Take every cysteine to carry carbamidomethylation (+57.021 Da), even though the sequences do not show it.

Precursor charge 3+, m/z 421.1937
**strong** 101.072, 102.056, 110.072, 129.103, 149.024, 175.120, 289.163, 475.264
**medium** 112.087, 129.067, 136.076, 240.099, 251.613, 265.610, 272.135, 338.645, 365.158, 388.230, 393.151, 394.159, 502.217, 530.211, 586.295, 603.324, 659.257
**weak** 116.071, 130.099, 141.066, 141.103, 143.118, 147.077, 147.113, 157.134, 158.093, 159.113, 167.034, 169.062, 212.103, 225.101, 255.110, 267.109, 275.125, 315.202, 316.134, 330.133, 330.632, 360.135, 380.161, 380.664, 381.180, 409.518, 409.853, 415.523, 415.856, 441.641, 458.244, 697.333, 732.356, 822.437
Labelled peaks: {"y1 +R": 175.120, "y2 +N": 289.163, "y3 +V": 388.230, "y4 +S": 475.264, "y5 +Q": 603.324, "y6 +E": 732.356, "b2 +[Gln->pyro-Glu]-QG": 169.062, "b4 +SH": 393.151, "b5 +H": 530.211, "b5^2+": 265.610, "b6 +E": 659.257, "b6^2+": 330.133, "b7^2+ +Q": 394.159, "y1-NH3": 158.093, "y2-NH3": 272.135, "y4-NH3": 458.244, "y5-NH3": 586.295, "a2": 141.066, "a4": 365.158, "a5": 502.217, "parent-NH3^3+": 415.523, "internal-SH": 225.101, "internal-HE": 267.109, "internal-HH": 275.125, "imm. Q": 101.072, "imm. E": 102.056, "imm. H": 110.072, "imm. R-NH3": 112.087, "parent-NH3^3+ 13C": 415.856}
Candidate sequences:
1. [Gln->pyro-Glu]-QGSHHEQSVNR	almost certain, 99%
Modified residues: cyclisation to pyroglutamate on the N-terminus
Chemical formula: C50H76N20O19
Calculated monoisotopic mass: 1260.5596 Da
Precursor mass error: -0.2 ppm
Protein match: Filaggrin (FLG, P20930)
Location: 528-538
Observed mass: 1260.559 Da
Order not shown by the fragments: Q1-G2, S3-H4

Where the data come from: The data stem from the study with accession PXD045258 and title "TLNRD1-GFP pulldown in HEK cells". Organism of origin: Homo sapiens. The digest was prepared with trypsin. The peptide ions were fragmented by HCD; the mass spectrometer was Orbitrap Fusion Lumos.